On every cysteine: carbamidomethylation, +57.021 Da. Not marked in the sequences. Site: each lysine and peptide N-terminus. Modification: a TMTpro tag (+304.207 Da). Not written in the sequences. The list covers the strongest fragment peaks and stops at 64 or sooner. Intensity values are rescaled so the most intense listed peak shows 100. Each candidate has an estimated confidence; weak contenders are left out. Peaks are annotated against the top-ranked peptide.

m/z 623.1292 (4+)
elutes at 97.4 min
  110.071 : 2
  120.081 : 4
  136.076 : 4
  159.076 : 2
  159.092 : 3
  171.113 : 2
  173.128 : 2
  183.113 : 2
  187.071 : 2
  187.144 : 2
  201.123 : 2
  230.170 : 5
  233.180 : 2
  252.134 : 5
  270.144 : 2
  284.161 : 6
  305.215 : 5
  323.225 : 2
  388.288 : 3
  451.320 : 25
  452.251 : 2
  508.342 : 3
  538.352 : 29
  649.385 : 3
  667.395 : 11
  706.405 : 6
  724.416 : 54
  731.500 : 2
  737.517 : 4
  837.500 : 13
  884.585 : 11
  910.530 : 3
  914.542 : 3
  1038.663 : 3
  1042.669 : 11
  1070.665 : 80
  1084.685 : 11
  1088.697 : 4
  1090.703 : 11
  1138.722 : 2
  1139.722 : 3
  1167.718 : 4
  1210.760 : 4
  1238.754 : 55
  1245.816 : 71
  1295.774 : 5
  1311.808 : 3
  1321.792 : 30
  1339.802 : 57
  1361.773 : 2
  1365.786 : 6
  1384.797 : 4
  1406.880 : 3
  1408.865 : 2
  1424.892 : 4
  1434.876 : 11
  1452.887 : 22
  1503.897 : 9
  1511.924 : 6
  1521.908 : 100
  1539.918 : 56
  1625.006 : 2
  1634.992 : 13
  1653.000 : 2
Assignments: 451.320 is y1, 538.352 is y2, 667.395 is y3, 724.416 is y4, 837.500 is y5, 737.517 is b1, 884.585 is b2, 1070.665 is b3, 1167.718 is b4, 1238.754 is b5, 1339.802 is b6, 1452.887 is b7, 1539.918 is b8, 1653.000 is b9, 649.385 is y3-H2O, 706.405 is y4-H2O, 1321.792 is b6-H2O, 1434.876 is b7-H2O, 1521.908 is b8-H2O, 1634.992 is b9-H2O, 1042.669 is a3, 1139.722 is a4, 1210.760 is a5, 1311.808 is a6, 1424.892 is a7, 1511.924 is a8, 1625.006 is a9, 159.076 is internal-GE-CO, 171.113 is internal-LG, 173.128 is internal-LS-CO, 183.113 is internal-LS-H2O, 187.071 is internal-GE, 201.123 is internal-LS, 252.134 is internal-PAT-H2O, 270.144 is internal-PAT, 120.081 is imm. F, 159.092 is imm. W, 305.215 is cleaved tag
Suggested sequence: KFWPATLSILGESK
Est. probability: 0.99
Also possible: -
PTMs: only the fixed ones; Chemical formula: C99[13C]21H192N20[15N]6O29; Share of listed intensity explained: 79%; Cleavages seen: 13 of 13; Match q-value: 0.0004; Species: Rattus norvegicus; Precursor neutral mass: 2488.488 Da; Stretches of unproven order: none

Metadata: Sample species: Rattus norvegicus. Sample conditions: material: hippocampus; time: young adult (8 weeks old at start); tmt mix: ethanol gavage and water gavage rats; fraction: 4. Digest: trypsin. The instrument was Q Exactive HF.